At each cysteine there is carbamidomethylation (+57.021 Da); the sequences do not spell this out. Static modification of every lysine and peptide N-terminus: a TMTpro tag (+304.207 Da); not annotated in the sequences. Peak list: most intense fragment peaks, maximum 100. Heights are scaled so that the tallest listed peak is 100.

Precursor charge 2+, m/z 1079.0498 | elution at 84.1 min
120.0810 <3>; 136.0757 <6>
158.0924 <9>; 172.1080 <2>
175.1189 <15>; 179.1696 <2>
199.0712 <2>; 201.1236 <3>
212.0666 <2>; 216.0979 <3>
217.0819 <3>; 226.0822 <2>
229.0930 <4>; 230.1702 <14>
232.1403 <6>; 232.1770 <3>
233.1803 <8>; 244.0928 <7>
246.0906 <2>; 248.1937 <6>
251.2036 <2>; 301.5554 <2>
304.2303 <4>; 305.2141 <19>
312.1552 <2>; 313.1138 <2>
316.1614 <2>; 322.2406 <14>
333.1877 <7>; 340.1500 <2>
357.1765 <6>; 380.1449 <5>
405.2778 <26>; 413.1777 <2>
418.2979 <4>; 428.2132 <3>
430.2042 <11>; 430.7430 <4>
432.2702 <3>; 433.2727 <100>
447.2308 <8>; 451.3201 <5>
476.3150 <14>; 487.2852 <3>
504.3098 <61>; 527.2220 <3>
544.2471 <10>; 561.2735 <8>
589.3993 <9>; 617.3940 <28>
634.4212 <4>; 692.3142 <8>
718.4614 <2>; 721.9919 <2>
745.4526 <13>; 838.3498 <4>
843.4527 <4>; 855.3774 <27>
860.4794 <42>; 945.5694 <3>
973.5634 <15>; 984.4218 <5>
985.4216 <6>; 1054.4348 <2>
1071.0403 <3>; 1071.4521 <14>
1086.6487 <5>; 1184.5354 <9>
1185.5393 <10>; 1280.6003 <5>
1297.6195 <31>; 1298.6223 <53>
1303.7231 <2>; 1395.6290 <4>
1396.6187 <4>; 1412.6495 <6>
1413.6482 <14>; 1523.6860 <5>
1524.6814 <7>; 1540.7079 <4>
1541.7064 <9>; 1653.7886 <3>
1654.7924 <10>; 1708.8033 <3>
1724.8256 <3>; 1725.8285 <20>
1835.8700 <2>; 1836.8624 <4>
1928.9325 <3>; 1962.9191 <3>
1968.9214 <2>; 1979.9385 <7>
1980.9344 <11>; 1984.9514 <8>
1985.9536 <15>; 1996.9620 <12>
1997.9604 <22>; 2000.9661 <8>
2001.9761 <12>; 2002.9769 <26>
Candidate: QALQDLLSEYMNNTGR, secure
Chemical formula: C85[13C]7H150N24[15N]2O31S | Precursor mass error: -0.3 ppm | Explained intensity: 64% | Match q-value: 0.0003 | Source protein: Catenin alpha-2 (Ctnna2, A0ABK0LFY4) | Observed mass: 2156.085 Da | Stretches of unproven order: none
Labelled peaks: {"136.0757": "imm Y", "158.0924": "y(1)-NH3+", "175.1189": "y(1)+", "199.0712": "internal-SE-H2O", "201.1236": "internal-LS", "216.0979": "internal-NT", "217.0819": "internal-SE", "229.0930": "internal-NN", "232.1403": "y(2)+", "244.0928": "internal-QD", "246.0906": "internal-MN", "305.2141": "intact tag", "316.1614": "y(3)-NH3+", "333.1877": "y(3)+", "357.1765": "internal-LQD", "380.1449": "internal-SEY", "405.2778": "a(1)+", "428.2132": "internal-ALQD", "430.2042": "y(4)-NH3+", "433.2727": "b(1)+", "447.2308": "y(4)+", "476.3150": "a(2)+", "487.2852": "b(2)-NH3+", "504.3098": "b(2)+", "527.2220": "y(9)-H2O++", "544.2471": "y(5)-NH3+", "561.2735": "y(5)+", "589.3993": "a(3)+", "617.3940": "b(3)+", "692.3142": "y(6)+", "745.4526": "b(4)+", "838.3498": "y(7)-NH3+", "843.4527": "b(5)-NH3+", "855.3774": "y(7)+", "860.4794": "b(5)+", "945.5694": "a(6)+", "973.5634": "b(6)+", "984.4218": "y(8)+", "985.4216": "y(8)+ iso1", "1054.4348": "y(9)-NH3+", "1071.4521": "y(9)+", "1086.6487": "b(7)+", "1184.5354": "y(10)+", "1185.5393": "y(10)+ iso1", "1280.6003": "y(11)-NH3+", "1297.6195": "y(11)+", "1395.6290": "y(12)-NH3+", "1412.6495": "y(12)+", "1523.6860": "y(13)-NH3+", "1524.6814": "y(13)-NH3+ iso1", "1540.7079": "y(13)+", "1653.7886": "y(14)+", "1724.8256": "y(15)+"}

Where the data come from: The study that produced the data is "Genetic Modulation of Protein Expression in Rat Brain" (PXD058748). Organism: Rattus norvegicus. Recorded for this sample: material: whole brain. Proteins were proteolysed with trypsin. Spectra were acquired by HCD fragmentation; the instrument was Orbitrap Fusion.